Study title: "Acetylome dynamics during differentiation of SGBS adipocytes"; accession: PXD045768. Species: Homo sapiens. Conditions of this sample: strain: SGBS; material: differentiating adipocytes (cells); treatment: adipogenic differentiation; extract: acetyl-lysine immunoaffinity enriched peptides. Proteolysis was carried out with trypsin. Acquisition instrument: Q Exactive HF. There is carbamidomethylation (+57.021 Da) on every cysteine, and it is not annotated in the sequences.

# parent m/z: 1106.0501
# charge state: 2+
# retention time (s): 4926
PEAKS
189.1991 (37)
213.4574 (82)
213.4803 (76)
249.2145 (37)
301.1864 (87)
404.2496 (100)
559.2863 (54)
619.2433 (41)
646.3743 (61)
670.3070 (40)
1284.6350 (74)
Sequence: GIVDQSQQAYQEAFEISK[+42.0106]K (confidence 0.50); alternatively GIVDQSQQAYQEAFEISKK[+42.0106] (confidence 0.10)
Neutral mass: 2210.086 Da
Labelled peaks for the first candidate: [(404.2496, "y3"), (646.3743, "y5"), (1284.6350, "y10")]